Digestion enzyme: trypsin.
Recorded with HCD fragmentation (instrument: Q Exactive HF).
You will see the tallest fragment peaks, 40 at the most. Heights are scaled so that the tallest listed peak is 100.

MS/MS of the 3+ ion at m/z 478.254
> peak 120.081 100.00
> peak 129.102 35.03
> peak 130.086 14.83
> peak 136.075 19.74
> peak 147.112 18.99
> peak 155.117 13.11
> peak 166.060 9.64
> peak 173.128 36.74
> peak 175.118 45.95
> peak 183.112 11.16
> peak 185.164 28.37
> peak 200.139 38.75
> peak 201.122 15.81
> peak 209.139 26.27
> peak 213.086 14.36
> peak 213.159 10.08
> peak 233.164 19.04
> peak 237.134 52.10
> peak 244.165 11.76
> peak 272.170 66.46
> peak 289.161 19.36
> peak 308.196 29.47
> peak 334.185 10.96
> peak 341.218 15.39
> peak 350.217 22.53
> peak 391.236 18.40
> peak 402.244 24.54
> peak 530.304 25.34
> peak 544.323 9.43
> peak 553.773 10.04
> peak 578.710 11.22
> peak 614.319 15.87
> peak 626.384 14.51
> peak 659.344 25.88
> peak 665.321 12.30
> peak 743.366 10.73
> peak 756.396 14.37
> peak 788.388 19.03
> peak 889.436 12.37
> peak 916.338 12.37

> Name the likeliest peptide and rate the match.
* HVPPLTEEQLNR (very strong)

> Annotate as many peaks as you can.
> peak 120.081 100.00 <none>
> peak 129.102 35.03 <none>
> peak 130.086 14.83 <none>
> peak 136.075 19.74 <none>
> peak 147.112 18.99 <none>
> peak 155.117 13.11 <none>
> peak 166.060 9.64 <none>
> peak 173.128 36.74 <none>
> peak 175.118 45.95 <y1>
> peak 183.112 11.16 <none>
> peak 185.164 28.37 <none>
> peak 200.139 38.75 <none>
> peak 201.122 15.81 <none>
> peak 209.139 26.27 <a2>
> peak 213.086 14.36 <none>
> peak 213.159 10.08 <none>
> peak 233.164 19.04 <none>
> peak 237.134 52.10 <b2>
> peak 244.165 11.76 <none>
> peak 272.170 66.46 <none>
> peak 289.161 19.36 <y2>
> peak 308.196 29.47 <int(PPL)>
> peak 334.185 10.96 <b3>
> peak 341.218 15.39 <none>
> peak 350.217 22.53 <none>
> peak 391.236 18.40 <none>
> peak 402.244 24.54 <y3>
> peak 530.304 25.34 <y4>
> peak 544.323 9.43 <b5>
> peak 553.773 10.04 <none>
> peak 578.710 11.22 <none>
> peak 614.319 15.87 <none>
> peak 626.384 14.51 <none>
> peak 659.344 25.88 <y5>
> peak 665.321 12.30 <none>
> peak 743.366 10.73 <none>
> peak 756.396 14.37 <b7-H2O>
> peak 788.388 19.03 <y6>
> peak 889.436 12.37 <y7>
> peak 916.338 12.37 <none>

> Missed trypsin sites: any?
Missed sites: 0.

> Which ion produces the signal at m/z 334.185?
You are looking at b3 at m/z 334.185, which corresponds to the first 3 residues (HVP), charge 1+.

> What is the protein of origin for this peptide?
CTD small phosphatase-like protein 2 (Ctdspl2, Q8BG15), residues 262 to 273.